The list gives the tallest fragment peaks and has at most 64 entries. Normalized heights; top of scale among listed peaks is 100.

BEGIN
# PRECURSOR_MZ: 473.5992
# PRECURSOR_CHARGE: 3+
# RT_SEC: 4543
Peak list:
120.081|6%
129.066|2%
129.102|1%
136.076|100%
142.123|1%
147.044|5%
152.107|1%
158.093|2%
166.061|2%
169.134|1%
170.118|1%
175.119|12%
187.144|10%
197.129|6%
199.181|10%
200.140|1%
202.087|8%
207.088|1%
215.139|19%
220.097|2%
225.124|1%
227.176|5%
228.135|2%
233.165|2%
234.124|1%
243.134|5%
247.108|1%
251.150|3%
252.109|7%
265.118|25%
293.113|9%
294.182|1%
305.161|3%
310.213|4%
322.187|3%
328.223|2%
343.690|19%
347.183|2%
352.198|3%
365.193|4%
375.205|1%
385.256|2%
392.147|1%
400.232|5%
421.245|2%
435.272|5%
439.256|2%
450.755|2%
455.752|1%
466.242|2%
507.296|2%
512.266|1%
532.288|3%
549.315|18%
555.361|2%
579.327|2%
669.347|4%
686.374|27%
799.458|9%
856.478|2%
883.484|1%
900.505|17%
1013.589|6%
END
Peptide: YEILTIHNLFR (0.99)
Calculated mass: 1417.7718 Da; Error: +2.8 ppm; Matched intensity: 88%; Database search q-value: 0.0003; Neutral mass: 1417.776 Da; Order not fixed by the main ion series: Y1-E2
Interpreted peaks: 175.119 y1, 322.187 y2, 435.272 y3, 549.315 y4, 686.374 y5, 343.690 y5^2, 799.458 y6, 400.232 y6^2, 900.505 y7, 450.755 y7^2, 1013.589 y8, 507.296 y8^2, 293.113 b2, 158.093 y1-NH3, 305.161 y2-NH3, 532.288 y4-NH3, 669.347 y5-NH3, 883.484 y7-NH3, 265.118 a2, 187.144 int. LT-CO, 197.129 int. LT-H2O, 199.181 int. IL-CO, 200.140 int. NL-CO, 215.139 int. LT, 225.124 int. EI-H2O, 227.176 int. IL, 228.135 int. NL, 243.134 int. EI, 251.150 int. IH, 252.109 int. HN, 310.213 int. ILT-H2O, 328.223 int. ILT, 352.198 int. TIH, 365.193 int. IHN, 375.205 int. NLF, 466.242 int. TIHN, 120.081 F immonium, 136.076 Y immonium

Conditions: The protease here was trypsin. The mass spectrometer used was Q Exactive, with HCD as the fragmentation method.